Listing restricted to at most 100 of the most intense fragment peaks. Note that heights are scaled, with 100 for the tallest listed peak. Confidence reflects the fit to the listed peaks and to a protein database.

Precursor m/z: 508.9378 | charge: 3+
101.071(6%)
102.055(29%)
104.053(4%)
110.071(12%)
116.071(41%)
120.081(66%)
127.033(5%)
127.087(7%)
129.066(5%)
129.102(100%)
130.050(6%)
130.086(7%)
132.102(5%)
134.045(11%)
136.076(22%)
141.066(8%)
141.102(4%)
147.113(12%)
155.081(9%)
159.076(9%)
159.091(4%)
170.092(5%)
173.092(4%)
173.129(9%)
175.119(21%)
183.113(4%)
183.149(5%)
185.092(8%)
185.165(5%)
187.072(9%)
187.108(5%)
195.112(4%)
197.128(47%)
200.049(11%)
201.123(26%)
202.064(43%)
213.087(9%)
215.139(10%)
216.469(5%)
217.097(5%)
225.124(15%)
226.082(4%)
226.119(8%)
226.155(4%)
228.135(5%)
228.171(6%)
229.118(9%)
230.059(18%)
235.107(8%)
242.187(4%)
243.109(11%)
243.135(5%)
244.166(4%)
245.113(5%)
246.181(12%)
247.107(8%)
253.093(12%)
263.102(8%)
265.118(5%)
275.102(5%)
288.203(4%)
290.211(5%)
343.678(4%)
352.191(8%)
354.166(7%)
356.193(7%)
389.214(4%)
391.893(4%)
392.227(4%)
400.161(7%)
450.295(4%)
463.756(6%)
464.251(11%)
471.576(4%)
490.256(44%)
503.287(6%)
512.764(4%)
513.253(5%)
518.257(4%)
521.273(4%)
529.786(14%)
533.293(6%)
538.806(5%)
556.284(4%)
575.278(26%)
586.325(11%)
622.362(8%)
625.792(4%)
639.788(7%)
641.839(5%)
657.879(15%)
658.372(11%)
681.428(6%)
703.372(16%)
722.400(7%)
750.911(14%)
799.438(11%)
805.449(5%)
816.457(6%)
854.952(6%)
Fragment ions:
175.119  y1
389.214  y3
195.112  y3++
518.257  y4
575.278  y5
703.372  y6
352.191  y6++
816.457  y7
529.786  y9++
586.325  y10++
225.124  b2
354.166  b3
343.678  y6-NH3++
799.438  y7-NH3
463.756  y8-H2O++
464.251  y8-NH3++
521.273  y9-NH3++
641.839  y11-H2O++
197.128  a2
356.193  LNQ internal
101.071  Imm-Q
102.055  Imm-E
Peptide: (pyro)-QLELNQIKGEVDR
Assignment confidence: 0.99
Modified residues: cyclisation to pyroglutamate on the N-terminus; Chemical formula: C65H109N19O23; Monoisotopic mass: 1523.7944 Da; Backbone bonds with an ion: 9 of 12; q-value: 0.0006; Measured neutral mass: 1523.792 Da; Order not shown by the fragments: Q1-L2, N5-Q6, V11-D12

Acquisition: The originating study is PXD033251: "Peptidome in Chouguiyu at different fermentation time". The biological source of the sample is Siniperca chuatsi. Fish homogenised in 0.01 M HCl, ethanol precipitation of protein, desalting, lyophilisation, Oasis HLB and MCX cleanup; Easy-nLC 1200 C18 90 min gradient, Q Exactive HF-X positive mode, m/z 350-1500, data-dependent top-20 MS/MS. Experimental condition: material: fermented fish (Chouguiyu); treatment: spontaneous fermentation; time: 8 days fermentation; extract: peptide extract (0.01 M HCl, ethanol deproteinised). Enzyme: none (no digestion step). Spectra were acquired by HCD fragmentation.